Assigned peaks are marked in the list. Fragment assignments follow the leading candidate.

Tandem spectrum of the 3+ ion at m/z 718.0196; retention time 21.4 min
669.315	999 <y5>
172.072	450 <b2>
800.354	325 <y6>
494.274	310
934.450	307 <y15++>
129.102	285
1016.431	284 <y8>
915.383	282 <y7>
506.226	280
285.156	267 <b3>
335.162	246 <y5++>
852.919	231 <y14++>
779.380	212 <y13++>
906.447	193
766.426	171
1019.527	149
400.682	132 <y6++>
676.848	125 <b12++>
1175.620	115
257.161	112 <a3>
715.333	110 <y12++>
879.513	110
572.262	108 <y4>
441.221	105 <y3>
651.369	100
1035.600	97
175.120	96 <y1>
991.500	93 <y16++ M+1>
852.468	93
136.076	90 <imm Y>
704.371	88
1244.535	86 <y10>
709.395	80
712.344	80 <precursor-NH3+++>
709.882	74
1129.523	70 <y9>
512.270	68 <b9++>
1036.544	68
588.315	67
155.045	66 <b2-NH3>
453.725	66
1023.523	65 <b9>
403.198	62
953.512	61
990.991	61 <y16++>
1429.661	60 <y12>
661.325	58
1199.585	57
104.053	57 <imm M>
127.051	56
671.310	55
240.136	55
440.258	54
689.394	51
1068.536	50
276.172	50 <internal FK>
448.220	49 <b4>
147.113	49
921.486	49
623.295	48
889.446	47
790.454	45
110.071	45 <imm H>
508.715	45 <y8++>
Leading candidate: GNIYFKGKDITDMPMHER
How sure: secure, 99%
Modified residues: none
Chemical formula: C94H146N26O28S2
Calculated monoisotopic mass: 2151.0241 Da
Mass error: +6.0 ppm
Intensity explained: 63%
Backbone bonds with an ion: 14 of 17
Protein's organism: Methanococcus maripaludis

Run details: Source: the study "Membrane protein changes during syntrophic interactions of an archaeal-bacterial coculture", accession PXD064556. Species listed for the study: Nitratidesulfovibrio vulgaris str. Hildenborough and Methanococcus maripaludis S2. Conditions of this sample: treatment: monoculture; material: whole cells; medium: CCMA medium, anaerobic, 37 °C; time: stationary phase. The sample was digested using trypsin. How were the spectra acquired? On Orbitrap Exploris 480, using HCD.